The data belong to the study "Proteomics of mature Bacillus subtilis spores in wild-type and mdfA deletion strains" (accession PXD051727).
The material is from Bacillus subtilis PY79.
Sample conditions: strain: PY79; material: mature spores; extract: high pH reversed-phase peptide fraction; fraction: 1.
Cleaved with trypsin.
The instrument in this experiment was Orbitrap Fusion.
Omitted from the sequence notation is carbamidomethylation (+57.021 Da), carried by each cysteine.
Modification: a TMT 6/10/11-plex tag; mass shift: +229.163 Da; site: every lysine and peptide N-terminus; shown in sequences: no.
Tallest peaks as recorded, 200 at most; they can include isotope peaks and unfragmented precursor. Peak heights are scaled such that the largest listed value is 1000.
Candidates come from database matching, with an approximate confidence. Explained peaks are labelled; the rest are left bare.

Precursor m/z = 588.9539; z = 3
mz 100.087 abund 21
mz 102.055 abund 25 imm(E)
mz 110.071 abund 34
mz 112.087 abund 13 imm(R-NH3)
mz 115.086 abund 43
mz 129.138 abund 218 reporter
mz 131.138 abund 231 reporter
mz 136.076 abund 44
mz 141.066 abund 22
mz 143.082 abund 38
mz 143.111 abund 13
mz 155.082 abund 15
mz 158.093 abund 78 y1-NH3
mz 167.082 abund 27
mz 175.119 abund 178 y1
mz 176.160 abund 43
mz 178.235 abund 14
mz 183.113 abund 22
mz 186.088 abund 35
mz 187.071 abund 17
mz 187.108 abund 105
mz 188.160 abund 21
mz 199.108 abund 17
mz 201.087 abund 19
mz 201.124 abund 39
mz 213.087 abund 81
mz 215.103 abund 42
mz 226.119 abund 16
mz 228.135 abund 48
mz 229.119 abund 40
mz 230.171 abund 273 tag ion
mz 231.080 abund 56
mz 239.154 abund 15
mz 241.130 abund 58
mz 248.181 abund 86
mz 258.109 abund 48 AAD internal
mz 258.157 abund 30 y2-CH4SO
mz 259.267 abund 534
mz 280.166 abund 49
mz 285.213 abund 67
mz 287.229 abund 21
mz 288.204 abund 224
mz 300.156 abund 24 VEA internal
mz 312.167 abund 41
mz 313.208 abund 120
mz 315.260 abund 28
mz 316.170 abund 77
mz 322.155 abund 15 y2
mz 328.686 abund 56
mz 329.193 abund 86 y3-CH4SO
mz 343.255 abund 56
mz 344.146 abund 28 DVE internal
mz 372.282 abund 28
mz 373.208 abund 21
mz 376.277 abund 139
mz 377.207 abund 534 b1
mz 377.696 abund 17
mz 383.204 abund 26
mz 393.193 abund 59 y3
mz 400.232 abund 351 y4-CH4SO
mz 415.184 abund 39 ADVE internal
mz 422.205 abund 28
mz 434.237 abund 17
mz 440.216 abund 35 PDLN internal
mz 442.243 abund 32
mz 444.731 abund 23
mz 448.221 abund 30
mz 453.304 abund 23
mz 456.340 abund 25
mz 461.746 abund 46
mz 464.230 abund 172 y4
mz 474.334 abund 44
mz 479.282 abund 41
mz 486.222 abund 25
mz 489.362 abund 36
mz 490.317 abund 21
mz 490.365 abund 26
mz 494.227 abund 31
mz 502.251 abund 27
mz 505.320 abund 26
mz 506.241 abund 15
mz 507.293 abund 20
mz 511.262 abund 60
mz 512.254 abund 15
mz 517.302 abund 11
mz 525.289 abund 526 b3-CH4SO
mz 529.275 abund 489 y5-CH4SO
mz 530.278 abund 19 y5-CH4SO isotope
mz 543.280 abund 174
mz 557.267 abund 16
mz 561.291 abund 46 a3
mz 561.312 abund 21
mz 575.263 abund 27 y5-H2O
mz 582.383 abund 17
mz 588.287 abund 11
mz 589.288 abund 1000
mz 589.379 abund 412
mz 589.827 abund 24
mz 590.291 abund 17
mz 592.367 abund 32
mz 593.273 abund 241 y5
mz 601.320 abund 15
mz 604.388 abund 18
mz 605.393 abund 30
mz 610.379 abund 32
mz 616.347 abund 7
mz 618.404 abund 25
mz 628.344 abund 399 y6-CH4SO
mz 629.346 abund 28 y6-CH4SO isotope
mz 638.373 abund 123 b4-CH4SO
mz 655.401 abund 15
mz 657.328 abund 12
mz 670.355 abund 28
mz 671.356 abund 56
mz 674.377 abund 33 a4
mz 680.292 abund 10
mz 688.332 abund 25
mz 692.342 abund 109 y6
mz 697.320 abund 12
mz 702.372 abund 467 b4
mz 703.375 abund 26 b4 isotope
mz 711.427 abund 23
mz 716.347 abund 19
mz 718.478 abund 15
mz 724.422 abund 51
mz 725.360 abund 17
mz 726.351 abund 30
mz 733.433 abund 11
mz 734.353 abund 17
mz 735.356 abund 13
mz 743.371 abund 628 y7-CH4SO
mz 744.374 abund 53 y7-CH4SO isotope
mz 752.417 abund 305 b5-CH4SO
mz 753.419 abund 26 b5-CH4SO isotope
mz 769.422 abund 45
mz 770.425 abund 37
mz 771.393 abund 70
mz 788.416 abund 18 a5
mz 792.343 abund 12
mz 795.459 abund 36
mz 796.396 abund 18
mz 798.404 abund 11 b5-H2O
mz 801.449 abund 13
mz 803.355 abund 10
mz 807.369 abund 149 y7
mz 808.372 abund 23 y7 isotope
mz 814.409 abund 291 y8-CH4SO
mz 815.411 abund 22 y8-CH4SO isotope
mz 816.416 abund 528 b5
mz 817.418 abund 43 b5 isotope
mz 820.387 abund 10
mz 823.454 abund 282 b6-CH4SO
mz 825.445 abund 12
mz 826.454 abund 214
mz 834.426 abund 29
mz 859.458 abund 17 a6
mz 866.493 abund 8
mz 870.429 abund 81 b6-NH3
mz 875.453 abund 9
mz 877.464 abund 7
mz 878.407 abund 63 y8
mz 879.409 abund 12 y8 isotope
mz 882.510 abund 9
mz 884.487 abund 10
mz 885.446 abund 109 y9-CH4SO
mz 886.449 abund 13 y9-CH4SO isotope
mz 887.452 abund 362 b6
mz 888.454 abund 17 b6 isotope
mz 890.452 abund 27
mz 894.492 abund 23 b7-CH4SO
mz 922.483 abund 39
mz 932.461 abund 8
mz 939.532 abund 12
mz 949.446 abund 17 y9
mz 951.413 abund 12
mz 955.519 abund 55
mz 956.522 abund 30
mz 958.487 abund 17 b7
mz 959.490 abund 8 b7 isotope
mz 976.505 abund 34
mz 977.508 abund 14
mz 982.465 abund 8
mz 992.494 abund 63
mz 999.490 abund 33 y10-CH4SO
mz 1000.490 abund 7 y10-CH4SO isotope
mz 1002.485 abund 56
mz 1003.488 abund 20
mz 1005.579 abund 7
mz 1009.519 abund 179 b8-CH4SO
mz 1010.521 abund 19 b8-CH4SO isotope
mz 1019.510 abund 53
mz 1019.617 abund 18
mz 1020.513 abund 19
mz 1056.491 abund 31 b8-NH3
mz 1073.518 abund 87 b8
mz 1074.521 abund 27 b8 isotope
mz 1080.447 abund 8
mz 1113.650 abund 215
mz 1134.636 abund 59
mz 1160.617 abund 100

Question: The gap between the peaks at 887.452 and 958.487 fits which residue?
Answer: The gap comes to 71.035. The residue that fits is alanine (A), residue mass 71.037.

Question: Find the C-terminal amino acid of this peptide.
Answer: Arginine, symbol R.

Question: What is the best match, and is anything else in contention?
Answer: M(ox)PDLNAADVEAAM(ox)R (0.99)

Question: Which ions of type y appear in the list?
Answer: y1, y2, y3, y4, y5, y6, y7, y8 and y9.

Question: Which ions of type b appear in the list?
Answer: b1, b4, b5, b6, b7 and b8.

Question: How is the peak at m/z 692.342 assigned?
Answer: That peak, m/z 692.342, is y6: the last 6 residues (VEAAMR), charge 1+.

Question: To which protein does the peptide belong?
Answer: Large ribosomal subunit protein uL11 (rplK, Q06796), residues 113 to 126.